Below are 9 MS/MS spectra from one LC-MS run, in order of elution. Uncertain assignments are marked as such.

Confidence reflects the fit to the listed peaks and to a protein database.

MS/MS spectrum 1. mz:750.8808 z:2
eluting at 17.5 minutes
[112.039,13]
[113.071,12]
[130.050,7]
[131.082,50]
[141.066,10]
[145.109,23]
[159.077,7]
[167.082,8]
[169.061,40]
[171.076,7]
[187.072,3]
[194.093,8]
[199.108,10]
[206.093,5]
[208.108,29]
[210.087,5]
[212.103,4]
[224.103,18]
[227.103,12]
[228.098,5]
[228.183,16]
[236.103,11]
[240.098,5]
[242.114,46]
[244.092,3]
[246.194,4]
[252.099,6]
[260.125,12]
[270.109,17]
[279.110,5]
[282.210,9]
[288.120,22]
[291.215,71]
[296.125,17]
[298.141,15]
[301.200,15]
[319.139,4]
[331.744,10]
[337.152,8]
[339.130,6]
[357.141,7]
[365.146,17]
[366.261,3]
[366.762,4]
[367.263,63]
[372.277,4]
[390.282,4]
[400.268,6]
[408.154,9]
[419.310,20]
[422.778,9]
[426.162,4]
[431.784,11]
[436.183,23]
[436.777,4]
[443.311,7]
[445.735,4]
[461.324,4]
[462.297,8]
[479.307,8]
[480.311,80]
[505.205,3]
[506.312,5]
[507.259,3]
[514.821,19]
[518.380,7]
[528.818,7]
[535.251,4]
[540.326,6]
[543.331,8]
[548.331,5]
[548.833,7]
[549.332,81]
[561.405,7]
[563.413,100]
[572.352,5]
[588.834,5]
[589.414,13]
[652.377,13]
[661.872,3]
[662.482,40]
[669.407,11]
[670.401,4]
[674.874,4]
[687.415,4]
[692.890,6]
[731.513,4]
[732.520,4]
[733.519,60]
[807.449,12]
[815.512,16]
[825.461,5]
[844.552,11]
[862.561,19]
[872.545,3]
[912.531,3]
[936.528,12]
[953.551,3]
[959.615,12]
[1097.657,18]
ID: (ac)-SGTSS(ph)PEAVK(itraq4)K(itraq4) (0.90); or (ac)-SGTS(ph)SPEAVK(itraq4)K(itraq4) (0.05)
PTMs: acetylation on the N-terminus, phosphorylation on S5, an iTRAQ 4-plex tag on K10 and an iTRAQ 4-plex tag on K11
Matched intensity: 43%
From protein: Protein MON2 homolog (MON2, Q7Z3U7)
Taxon: Homo sapiens
Peak assignments (top candidate):
m/z 130.050: b1
m/z 145.109: cleaved tag
m/z 159.077: a2
m/z 169.061: b2-H2O
m/z 187.072: b2
m/z 260.125: a3
m/z 270.109: b3-H2O
m/z 288.120: b3
m/z 291.215: y1
m/z 298.141: int. PEA
m/z 357.141: b4-H2O
m/z 422.778: y5-H2O++
m/z 431.784: y5++
m/z 443.311: int. AVK(itraq4)
m/z 480.311: y6++
m/z 514.821: y7-H3PO4++
m/z 563.413: y2
m/z 572.352: int. EAVK(itraq4)
m/z 662.482: y3
m/z 669.407: int. PEAVK(itraq4)
m/z 670.401: int. PEAVK(itraq4) M+1
m/z 733.519: y4
m/z 844.552: y5-H2O
m/z 862.561: y5
m/z 959.615: y6

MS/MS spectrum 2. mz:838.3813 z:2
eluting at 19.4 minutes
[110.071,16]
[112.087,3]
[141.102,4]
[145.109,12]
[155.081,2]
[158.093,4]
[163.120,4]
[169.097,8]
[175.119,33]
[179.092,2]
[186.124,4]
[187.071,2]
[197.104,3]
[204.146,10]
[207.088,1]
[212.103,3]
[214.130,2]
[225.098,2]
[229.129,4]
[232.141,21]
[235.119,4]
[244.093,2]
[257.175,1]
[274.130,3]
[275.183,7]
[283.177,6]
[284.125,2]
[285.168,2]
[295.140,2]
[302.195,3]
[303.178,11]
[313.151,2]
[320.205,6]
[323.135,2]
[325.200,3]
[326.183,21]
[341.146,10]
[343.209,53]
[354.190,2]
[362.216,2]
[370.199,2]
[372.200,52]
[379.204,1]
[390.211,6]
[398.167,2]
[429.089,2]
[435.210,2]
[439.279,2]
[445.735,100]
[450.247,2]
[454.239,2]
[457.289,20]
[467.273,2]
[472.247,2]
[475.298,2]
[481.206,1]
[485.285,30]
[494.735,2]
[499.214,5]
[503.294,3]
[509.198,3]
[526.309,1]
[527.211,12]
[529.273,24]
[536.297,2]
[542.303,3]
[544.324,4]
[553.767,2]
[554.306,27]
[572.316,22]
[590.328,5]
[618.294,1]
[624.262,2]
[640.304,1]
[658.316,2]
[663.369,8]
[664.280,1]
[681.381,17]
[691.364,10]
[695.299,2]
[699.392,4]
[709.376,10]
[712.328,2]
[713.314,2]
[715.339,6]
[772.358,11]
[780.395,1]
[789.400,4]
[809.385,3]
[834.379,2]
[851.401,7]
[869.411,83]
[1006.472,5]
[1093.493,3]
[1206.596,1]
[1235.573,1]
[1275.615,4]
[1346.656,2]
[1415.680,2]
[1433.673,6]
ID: (itraq4)-SAS(ph)LSHPGGEGEPAR (0.50); or (itraq4)-SASLS(ph)HPGGEGEPAR (0.45)
From protein: Protein Shroom1 (SHROOM1, Q2M3G4)
Taxon: Homo sapiens
Peak assignments (top candidate):
m/z 110.071: immonium H
m/z 112.087: immonium R-NH3
m/z 141.102: int. PA-CO
m/z 145.109: cleaved tag
m/z 155.081: int. PG
m/z 158.093: y1-NH3
m/z 169.097: int. PA
m/z 175.119: y1
m/z 187.071: int. GE
m/z 197.104: int. SH-CO
m/z 204.146: a1
m/z 207.088: int. SH-H2O
m/z 212.103: int. PGG
m/z 225.098: int. SH
m/z 229.129: y2-NH3
m/z 232.141: b1
m/z 235.119: int. HP
m/z 244.093: int. GGE
m/z 275.183: a2
m/z 284.125: int. GEP
m/z 285.168: b2-H2O
m/z 303.178: b2
m/z 325.200: y3-H2O
m/z 326.183: y3-NH3
m/z 341.146: int. PGGE
m/z 343.209: y3
m/z 372.200: b3-H3PO4
m/z 398.167: int. PGGEG
m/z 435.210: y9++
m/z 454.239: y4-H2O
m/z 472.247: y4
m/z 485.285: b4-H3PO4
m/z 494.735: y10-H2O++
m/z 527.211: int. PGGEGE
m/z 529.273: y5
m/z 553.767: b11-H3PO4++
m/z 572.316: b5-H3PO4
m/z 618.294: b12-H3PO4++
m/z 640.304: y6-H2O
m/z 658.316: y6
m/z 709.376: b6-H3PO4
m/z 715.339: y7
m/z 772.358: y8
m/z 789.400: precursor-H3PO4++
m/z 851.401: y9-H2O
m/z 869.411: y9
m/z 1006.472: y10
m/z 1093.493: y11
m/z 1206.596: y12
m/z 1235.573: b12-H3PO4
m/z 1275.615: y13-H3PO4
m/z 1346.656: y14-H3PO4

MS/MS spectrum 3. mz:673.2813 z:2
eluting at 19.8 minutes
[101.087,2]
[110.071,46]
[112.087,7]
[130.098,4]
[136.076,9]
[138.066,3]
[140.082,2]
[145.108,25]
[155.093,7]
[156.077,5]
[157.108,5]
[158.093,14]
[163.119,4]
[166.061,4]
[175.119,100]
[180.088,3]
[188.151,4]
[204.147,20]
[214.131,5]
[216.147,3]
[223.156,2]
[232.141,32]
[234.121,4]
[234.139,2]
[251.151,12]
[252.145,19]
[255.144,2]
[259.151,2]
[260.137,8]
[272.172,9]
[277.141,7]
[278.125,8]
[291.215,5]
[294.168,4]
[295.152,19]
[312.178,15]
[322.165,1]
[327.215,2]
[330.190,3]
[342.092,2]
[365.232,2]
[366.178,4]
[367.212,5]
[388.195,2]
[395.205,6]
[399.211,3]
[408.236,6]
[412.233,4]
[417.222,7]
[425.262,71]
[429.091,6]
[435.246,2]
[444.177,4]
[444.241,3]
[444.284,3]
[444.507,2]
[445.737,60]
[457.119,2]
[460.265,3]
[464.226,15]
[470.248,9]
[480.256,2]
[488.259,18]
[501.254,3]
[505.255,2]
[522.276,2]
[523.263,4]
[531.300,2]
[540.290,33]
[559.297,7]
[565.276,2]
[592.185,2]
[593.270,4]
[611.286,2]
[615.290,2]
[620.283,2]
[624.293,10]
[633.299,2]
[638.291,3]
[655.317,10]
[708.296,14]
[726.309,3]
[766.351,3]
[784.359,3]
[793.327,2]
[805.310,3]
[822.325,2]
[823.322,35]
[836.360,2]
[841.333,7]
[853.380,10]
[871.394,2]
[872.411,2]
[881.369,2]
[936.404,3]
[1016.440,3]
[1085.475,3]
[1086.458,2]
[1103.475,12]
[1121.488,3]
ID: (itraq4)-SYS(ph)EDDIHR (0.99)
PTMs: an iTRAQ 4-plex tag on the N-terminus and phosphorylation on S3
Matched intensity: 64%
Peak assignments:
m/z 110.071: immonium H
m/z 112.087: immonium R-NH3
m/z 136.076: immonium Y
m/z 145.108: cleaved tag
m/z 157.108: y1-H2O
m/z 158.093: y1-NH3
m/z 175.119: y1
m/z 204.147: a1
m/z 223.156: int. IH-CO
m/z 232.141: b1
m/z 251.151: int. IH
m/z 294.168: y2-H2O
m/z 295.152: y2-NH3
m/z 312.178: y2
m/z 366.178: int. DIH
m/z 367.212: a2
m/z 395.205: b2
m/z 408.236: y3-NH3
m/z 425.262: y3
m/z 464.226: b3-H3PO4
m/z 522.276: y4-H2O
m/z 523.263: y4-NH3
m/z 540.290: y4
m/z 593.270: b4-H3PO4
m/z 624.293: precursor-H3PO4++
m/z 638.291: y5-NH3
m/z 655.317: y5
m/z 708.296: b5-H3PO4
m/z 766.351: y6-H2O
m/z 784.359: y6
m/z 823.322: b6-H3PO4
m/z 853.380: y7-H3PO4
m/z 936.404: b7-H3PO4
m/z 1016.440: y8-H3PO4

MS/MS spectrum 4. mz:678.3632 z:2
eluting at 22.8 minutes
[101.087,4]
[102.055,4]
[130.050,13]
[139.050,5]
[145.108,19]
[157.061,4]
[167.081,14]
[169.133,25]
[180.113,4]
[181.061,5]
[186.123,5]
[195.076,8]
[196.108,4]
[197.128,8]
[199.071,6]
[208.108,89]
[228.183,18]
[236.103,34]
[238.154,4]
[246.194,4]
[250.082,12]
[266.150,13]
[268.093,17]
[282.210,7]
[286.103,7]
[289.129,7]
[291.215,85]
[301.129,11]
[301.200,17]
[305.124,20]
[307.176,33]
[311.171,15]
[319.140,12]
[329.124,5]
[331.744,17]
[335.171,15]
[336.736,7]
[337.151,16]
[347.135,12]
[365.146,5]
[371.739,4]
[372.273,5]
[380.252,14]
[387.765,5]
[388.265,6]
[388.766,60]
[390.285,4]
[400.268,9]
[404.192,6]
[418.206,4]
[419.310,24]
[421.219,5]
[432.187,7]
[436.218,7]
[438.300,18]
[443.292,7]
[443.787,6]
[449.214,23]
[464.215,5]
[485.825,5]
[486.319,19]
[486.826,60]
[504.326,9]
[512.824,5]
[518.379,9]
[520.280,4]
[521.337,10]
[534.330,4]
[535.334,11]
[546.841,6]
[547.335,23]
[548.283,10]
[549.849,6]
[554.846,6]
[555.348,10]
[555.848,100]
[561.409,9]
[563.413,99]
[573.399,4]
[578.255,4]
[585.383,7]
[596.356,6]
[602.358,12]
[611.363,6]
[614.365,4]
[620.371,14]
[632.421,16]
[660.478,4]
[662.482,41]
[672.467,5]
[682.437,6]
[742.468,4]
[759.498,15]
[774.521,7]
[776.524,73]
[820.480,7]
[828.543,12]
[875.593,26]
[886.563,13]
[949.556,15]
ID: (ac)-SSS(ph)PVNVK(itraq4)K(itraq4) (0.90); or (ac)-SS(ph)SPVNVK(itraq4)K(itraq4) (0.05)
PTMs: acetylation on the N-terminus, phosphorylation on S3, an iTRAQ 4-plex tag on K8 and an iTRAQ 4-plex tag on K9
Matched intensity: 39%
From protein: Heterogeneous nuclear ribonucleoprotein U (HNRNPU, Q00839)
Taxon: Homo sapiens
Peak assignments (top candidate):
m/z 102.055: a1
m/z 130.050: b1
m/z 145.108: cleaved tag
m/z 199.071: b2-H2O
m/z 286.103: b3-H3PO4
m/z 291.215: y1
m/z 311.171: int. PVN
m/z 380.252: y4-NH3++
m/z 388.766: y4++
m/z 438.300: y5++
m/z 486.319: int. NVK(itraq4)
m/z 486.826: y6++
m/z 521.337: y7-H3PO4++
m/z 563.413: y2
m/z 585.383: int. VNVK(itraq4)
m/z 662.482: y3
m/z 682.437: int. PVNVK(itraq4)
m/z 759.498: y4-NH3
m/z 776.524: y4
m/z 875.593: y5

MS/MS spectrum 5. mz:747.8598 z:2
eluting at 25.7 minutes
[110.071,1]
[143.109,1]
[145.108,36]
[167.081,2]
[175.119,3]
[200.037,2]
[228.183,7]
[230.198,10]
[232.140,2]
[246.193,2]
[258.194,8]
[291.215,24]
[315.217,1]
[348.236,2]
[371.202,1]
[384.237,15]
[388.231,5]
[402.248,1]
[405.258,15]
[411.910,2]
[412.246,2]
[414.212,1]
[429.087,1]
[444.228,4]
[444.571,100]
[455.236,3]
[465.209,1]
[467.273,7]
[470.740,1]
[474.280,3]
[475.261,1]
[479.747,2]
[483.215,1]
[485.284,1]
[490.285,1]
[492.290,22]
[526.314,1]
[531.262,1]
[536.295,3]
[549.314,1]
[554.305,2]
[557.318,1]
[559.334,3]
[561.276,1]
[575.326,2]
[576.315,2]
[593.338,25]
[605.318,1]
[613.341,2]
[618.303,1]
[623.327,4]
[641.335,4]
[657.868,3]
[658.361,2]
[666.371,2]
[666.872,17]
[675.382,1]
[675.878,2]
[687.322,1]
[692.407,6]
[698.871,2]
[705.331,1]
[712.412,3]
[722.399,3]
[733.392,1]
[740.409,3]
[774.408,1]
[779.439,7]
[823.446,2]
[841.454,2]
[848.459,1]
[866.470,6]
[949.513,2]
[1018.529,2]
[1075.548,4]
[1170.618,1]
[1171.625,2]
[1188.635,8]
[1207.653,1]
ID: (itraq4)-IGS(ph)M(ox)SSVTSNK(itraq4) (0.95)
PTMs: an iTRAQ 4-plex tag on the N-terminus, phosphorylation on S3, oxidation on M4 and an iTRAQ 4-plex tag on K11
Matched intensity: 45%
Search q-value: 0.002
From protein: Protein ITPRID2 (ITPRID2, P28290)
Taxon: Homo sapiens
Peak assignments:
m/z 145.108: cleaved tag
m/z 230.198: a1
m/z 258.194: b1
m/z 291.215: y1
m/z 315.217: b2
m/z 384.237: b3-H3PO4
m/z 388.231: y2-NH3
m/z 405.258: y2
m/z 474.280: y3-H2O
m/z 475.261: y3-NH3
m/z 492.290: y3
m/z 575.326: y4-H2O
m/z 576.315: y4-NH3
m/z 593.338: y4
m/z 618.303: b5-H3PO4
m/z 675.382: y5-NH3
m/z 692.407: y5
m/z 698.871: precursor-H3PO4++
m/z 705.331: b6-H3PO4
m/z 779.439: y6
m/z 848.459: y7-H2O
m/z 866.470: y7
m/z 949.513: y8-CH4SO

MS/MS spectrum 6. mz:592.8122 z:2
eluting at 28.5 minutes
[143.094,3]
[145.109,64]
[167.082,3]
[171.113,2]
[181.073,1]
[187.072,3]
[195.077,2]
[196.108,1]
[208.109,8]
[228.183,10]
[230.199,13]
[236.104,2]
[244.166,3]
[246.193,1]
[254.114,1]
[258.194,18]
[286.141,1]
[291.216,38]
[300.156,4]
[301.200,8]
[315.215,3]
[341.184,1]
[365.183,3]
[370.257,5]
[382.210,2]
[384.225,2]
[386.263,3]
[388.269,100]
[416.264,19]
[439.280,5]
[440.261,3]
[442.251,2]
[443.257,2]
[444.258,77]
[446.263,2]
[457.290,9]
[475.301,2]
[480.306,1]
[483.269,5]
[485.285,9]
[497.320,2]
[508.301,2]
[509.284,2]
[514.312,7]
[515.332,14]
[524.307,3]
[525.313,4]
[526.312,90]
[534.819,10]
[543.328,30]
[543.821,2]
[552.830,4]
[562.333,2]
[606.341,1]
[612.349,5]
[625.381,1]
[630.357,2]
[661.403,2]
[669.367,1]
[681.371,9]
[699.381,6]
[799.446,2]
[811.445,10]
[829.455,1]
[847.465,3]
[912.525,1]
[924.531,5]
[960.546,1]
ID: (itraq4)-IGEVSS(ph)PK(itraq4) (0.85); or (itraq4)-IGEVS(ph)SPK(itraq4) (0.10)
PTMs: an iTRAQ 4-plex tag on the N-terminus, phosphorylation on S6 and an iTRAQ 4-plex tag on K8
Matched intensity: 63%
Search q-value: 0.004
From protein: Replication factor C subunit 1 (RFC1, P35251)
Taxon: Homo sapiens
Peak assignments (top candidate):
m/z 145.109: cleaved tag
m/z 187.072: int. GE
m/z 230.199: a1
m/z 258.194: b1
m/z 286.141: int. GEV
m/z 291.216: y1
m/z 315.215: b2
m/z 370.257: y2-H2O
m/z 388.269: y2
m/z 416.264: a3
m/z 444.258: b3
m/z 457.290: y3-H3PO4
m/z 515.332: a4
m/z 525.313: b4-H2O
m/z 543.328: b4
m/z 543.821: precursor-H3PO4++
m/z 612.349: b5-H2O
m/z 630.357: b5
m/z 699.381: b6-H3PO4
m/z 829.455: y7-H3PO4

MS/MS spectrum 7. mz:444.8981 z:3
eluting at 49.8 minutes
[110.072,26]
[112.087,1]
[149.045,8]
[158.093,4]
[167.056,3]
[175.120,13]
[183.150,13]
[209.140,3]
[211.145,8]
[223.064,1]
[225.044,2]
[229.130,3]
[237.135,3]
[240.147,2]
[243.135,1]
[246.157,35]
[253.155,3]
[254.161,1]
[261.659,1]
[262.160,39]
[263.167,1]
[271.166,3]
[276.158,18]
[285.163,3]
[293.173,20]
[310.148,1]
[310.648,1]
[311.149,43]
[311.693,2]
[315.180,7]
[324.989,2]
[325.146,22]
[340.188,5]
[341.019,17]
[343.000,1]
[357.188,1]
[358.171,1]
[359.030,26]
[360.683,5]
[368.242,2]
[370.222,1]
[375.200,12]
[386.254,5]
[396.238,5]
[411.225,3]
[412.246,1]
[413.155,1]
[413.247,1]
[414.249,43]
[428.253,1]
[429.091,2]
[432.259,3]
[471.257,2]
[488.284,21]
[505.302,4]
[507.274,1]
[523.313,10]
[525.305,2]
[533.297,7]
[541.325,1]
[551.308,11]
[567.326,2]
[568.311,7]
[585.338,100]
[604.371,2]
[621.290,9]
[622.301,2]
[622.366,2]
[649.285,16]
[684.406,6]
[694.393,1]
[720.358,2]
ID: (itraq4)-T(ph)SVHVPLEAR (0.55); or (itraq4)-TS(ph)VHVPLEAR (0.45)
From protein: Fibroblast growth factor receptor substrate 2 (FRS2, Q8WU20)
Taxon: Homo sapiens
Peak assignments (top candidate):
m/z 110.072: immonium H
m/z 112.087: immonium R-NH3
m/z 158.093: y1-NH3
m/z 175.120: y1
m/z 183.150: int. PL-CO
m/z 209.140: int. VH-CO
m/z 211.145: int. PL
m/z 229.130: y2-NH3
m/z 237.135: int. VH
m/z 243.135: int. LE
m/z 246.157: y2
m/z 276.158: b4-H3PO4++
m/z 293.173: y5++
m/z 315.180: b2-H3PO4
m/z 325.146: b4++
m/z 340.188: int. PLE
m/z 357.188: y3-H2O
m/z 358.171: y3-NH3
m/z 375.200: y3
m/z 411.225: int. PLEA
m/z 413.155: b2
m/z 414.249: b3-H3PO4
m/z 471.257: y4-NH3
m/z 488.284: y4
m/z 551.308: b4-H3PO4
m/z 567.326: y5-H2O
m/z 568.311: y5-NH3
m/z 585.338: y5
m/z 621.290: a4
m/z 622.301: a4 M+1
m/z 649.285: b4
m/z 684.406: y6

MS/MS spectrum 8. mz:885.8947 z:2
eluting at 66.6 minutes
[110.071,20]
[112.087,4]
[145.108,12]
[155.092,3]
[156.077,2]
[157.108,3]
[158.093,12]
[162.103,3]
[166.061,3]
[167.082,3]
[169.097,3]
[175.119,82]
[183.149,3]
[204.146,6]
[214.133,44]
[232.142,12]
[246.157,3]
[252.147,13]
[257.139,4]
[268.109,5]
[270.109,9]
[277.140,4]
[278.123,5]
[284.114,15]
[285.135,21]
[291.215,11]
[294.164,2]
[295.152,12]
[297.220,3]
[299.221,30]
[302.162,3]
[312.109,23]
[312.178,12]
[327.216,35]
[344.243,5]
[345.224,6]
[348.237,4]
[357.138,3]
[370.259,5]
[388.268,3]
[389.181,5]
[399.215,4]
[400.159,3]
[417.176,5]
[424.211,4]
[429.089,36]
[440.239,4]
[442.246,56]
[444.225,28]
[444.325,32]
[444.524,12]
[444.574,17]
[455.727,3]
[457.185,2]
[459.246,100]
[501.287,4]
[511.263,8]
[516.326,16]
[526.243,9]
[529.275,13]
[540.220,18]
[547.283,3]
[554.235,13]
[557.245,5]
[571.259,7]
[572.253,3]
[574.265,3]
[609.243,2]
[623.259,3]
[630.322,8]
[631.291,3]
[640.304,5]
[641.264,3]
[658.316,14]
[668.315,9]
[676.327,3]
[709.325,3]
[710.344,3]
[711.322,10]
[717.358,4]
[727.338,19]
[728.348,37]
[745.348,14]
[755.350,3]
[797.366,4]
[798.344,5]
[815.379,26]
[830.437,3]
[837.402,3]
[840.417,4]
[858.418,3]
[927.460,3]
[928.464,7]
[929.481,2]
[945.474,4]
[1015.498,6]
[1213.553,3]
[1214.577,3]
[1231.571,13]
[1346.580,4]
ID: (itraq4)-S(ph)LDSESISPGDFHR (0.99)
PTMs: an iTRAQ 4-plex tag on the N-terminus and phosphorylation on S1
Matched intensity: 58%
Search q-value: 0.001
From protein: Rho GTPase-activating protein 29 (ARHGAP29, Q52LW3)
Taxon: Homo sapiens
Peak assignments:
m/z 110.071: immonium H
m/z 112.087: immonium R-NH3
m/z 145.108: cleaved tag
m/z 157.108: y1-H2O
m/z 158.093: y1-NH3
m/z 175.119: y1
m/z 257.139: int. FH-CO
m/z 270.109: int. PGD
m/z 284.114: a1
m/z 285.135: int. FH
m/z 294.164: y2-H2O
m/z 295.152: y2-NH3
m/z 312.109: b1
m/z 312.178: y2
m/z 327.216: b2-H3PO4
m/z 357.138: int. SPGD
m/z 400.159: int. DFH
m/z 417.176: int. PGDF
m/z 442.246: b3-H3PO4
m/z 455.727: y8-H2O++
m/z 457.185: int. GDFH
m/z 459.246: y3
m/z 529.275: b4-H3PO4
m/z 540.220: b3
m/z 554.235: int. PGDFH
m/z 557.245: y4-NH3
m/z 609.243: b4-H2O
m/z 631.291: y5
m/z 658.316: b5-H3PO4
m/z 710.344: y6-H2O
m/z 711.322: y6-NH3
m/z 728.348: y6
m/z 745.348: b6-H3PO4
m/z 797.366: y7-H2O
m/z 815.379: y7
m/z 928.464: y8
m/z 929.481: y8 M+1
m/z 1015.498: y9
m/z 1213.553: y11-H2O
m/z 1214.577: b11-H3PO4
m/z 1231.571: y11

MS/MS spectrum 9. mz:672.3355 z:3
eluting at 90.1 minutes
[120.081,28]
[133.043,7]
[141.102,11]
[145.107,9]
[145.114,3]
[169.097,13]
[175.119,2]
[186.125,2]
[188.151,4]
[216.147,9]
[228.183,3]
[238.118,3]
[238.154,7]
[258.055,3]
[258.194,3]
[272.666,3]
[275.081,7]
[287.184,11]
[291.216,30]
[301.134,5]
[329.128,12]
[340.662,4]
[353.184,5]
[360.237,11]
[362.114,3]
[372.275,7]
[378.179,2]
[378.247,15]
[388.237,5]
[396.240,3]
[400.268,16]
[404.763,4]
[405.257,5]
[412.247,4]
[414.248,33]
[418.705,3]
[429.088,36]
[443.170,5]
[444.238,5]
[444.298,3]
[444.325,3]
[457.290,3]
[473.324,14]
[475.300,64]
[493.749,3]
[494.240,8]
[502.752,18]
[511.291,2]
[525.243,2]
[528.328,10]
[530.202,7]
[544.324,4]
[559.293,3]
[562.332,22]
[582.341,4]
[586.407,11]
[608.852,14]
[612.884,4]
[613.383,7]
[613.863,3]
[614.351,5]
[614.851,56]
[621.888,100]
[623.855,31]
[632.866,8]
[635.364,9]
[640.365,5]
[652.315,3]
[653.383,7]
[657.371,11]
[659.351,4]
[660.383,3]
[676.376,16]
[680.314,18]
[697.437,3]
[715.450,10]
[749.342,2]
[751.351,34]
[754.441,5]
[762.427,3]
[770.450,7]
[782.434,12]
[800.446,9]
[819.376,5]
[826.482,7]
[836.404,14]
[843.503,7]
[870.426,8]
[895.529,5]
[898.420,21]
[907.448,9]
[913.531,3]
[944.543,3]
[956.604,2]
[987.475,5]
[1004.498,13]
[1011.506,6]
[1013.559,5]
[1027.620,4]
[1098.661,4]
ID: (itraq4)-LSS(ph)PAAFLPAC(cam)NSPSK(itraq4) (0.85); or (itraq4)-LS(ph)SPAAFLPAC(cam)NSPSK(itraq4) (0.10)
PTMs: an iTRAQ 4-plex tag on the N-terminus, phosphorylation on S3, carbamidomethylation on C11 and an iTRAQ 4-plex tag on K16
Matched intensity: 49%
From protein: C2 domain-containing protein 5 (C2CD5, Q86YS7)
Taxon: Homo sapiens
Peak assignments (top candidate):
m/z 120.081: immonium F
m/z 133.043: immonium C(cam)
m/z 141.102: int. PA-CO
m/z 145.107: cleaved tag
m/z 169.097: int. PA
m/z 238.154: y3++
m/z 258.194: b1
m/z 272.666: y4-H2O++
m/z 275.081: int. C(cam)N
m/z 291.216: y1
m/z 329.128: int. PAC(cam)
m/z 360.237: y2-H2O
m/z 362.114: int. C(cam)NS
m/z 378.247: y2
m/z 414.248: b3-H3PO4
m/z 418.705: y6++
m/z 443.170: int. PAC(cam)N
m/z 457.290: y3-H2O
m/z 475.300: y3
m/z 493.749: y8-H2O++
m/z 494.240: y8-NH3++
m/z 502.752: y8++
m/z 530.202: int. PAC(cam)NS
m/z 544.324: y4-H2O
m/z 559.293: y9++
m/z 562.332: y4
m/z 582.341: b5-H3PO4
m/z 652.315: a5
m/z 659.351: y5-NH3
m/z 676.376: y5
m/z 680.314: b5
m/z 751.351: b6
m/z 800.446: b7-H3PO4
m/z 819.376: y6-NH3
m/z 836.404: y6
m/z 870.426: a7
m/z 898.420: b7
m/z 907.448: y7
m/z 913.531: b8-H3PO4
m/z 987.475: y8-NH3
m/z 1004.498: y8
m/z 1011.506: b8

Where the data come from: The sample analysed here came from Homo sapiens. The enzyme used for digestion was trypsin. MS used: LTQ Orbitrap Velos.